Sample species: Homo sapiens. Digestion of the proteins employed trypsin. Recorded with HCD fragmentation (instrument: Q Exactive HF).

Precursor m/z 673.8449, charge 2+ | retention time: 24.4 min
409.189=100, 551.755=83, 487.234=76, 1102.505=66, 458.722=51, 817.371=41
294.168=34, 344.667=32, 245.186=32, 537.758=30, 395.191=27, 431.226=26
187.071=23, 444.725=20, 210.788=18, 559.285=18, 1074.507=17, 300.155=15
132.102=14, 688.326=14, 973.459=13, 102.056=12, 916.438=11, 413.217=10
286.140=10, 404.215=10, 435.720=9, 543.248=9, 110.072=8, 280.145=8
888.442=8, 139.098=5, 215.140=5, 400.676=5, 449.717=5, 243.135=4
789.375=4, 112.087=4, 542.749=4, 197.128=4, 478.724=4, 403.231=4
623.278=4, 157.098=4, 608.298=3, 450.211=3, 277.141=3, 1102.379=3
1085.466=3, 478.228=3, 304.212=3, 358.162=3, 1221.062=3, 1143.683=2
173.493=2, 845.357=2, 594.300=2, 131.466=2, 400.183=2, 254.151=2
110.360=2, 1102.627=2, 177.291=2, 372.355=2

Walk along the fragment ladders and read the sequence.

Precursor m/z 673.8449 at 2+ works out to 1345.675 Da neutral mass.

b ions, from the N-terminus, starting at a proton (1.007):
b2 294.168: +293.161 = possibly H + R (order not shown)
b3 431.226: +137.058 = H
b4 559.285: +128.059 = Q
b5 688.326: +129.041 = E
b6 817.371: +129.045 = E
b7 916.438: +99.067 = V
b8 973.459: +57.021 = G
b9 1102.505: +129.046 = E
The whole peptide (MH+ - H2O) lies 226.17 above the last b ion, matching a mass that would fit L/I + L/I

These steps get as far as (293.161 Da)HQEEVGE(226.17 Da), leaving the gaps open.

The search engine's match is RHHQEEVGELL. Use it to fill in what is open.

293.161: RH, 293.160 by calculation
226.17: LL, 226.168 by calculation
Its calculated mass is 1345.674 Da, and the precursor gives 1345.675.

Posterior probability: 99%
Labelled peaks: imm. E 102.056 | imm. H 110.072 | imm. R-NH3 112.087 | y1+ 132.102 | internal-VG 157.098 | internal-GE 187.071 | internal-EL-CO 215.140 | internal-EL 243.135 | y2+ 245.186 | b2-NH3+ 277.141 | internal-EVG 286.140 | b2+ 294.168 | internal-GEL 300.155 | b5++ 344.667 | internal-EEV 358.162 | b6-H2O++ 400.183 | b6-NH3++ 400.676 | a3+ 403.231 | b6++ 409.189 | b3-H2O+ 413.217 | b3+ 431.226 | b7-H2O++ 449.717 | b7-NH3++ 450.211 | b7++ 458.722 | b8-H2O++ 478.228 | b8-NH3++ 478.724 | b8++ 487.234 | b9-H2O++ 542.749 | b9++ 551.755 | b4+ 559.285 | b10++ 608.298 | b5+ 688.326 | a6+ 789.375 | b6+ 817.371 | a7+ 888.442 | b7+ 916.438 | b8+ 973.459 | a9+ 1074.507 | b9+ 1102.505